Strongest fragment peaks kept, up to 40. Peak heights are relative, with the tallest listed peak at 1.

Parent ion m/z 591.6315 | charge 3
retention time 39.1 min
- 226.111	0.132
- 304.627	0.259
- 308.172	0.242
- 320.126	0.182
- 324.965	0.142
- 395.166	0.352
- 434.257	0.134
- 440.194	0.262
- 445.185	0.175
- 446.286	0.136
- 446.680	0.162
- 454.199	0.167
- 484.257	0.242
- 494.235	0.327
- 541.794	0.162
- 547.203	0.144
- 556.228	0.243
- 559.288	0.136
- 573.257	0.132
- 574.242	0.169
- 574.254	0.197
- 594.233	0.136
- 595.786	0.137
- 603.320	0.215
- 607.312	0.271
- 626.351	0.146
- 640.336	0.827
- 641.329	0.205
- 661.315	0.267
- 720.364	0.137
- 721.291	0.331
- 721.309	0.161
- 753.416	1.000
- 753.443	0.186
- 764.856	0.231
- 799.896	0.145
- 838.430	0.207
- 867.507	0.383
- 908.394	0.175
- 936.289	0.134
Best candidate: DSNKEFWLLGHAEVK (0.90)
Modifications: none | Monoisotopic mass: 1771.8893 Da | Precursor error: -9.4 ppm | Share of listed intensity explained: 34% | Measured neutral mass: 1771.873 Da
Fragment annotation:
395.166,internal GHAE
445.185,b7-H2O(2+)
454.199,b7(2+)
556.228,b5-H2O
574.242,b5
595.786,b10(2+)
640.336,y6
721.309,b6
753.416,y7

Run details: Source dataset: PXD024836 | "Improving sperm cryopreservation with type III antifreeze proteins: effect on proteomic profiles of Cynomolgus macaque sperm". Conditions of this sample: organism: Macaca fascicularis; material: sperm. The digest was prepared with trypsin. These spectra were measured on timsTOF Pro.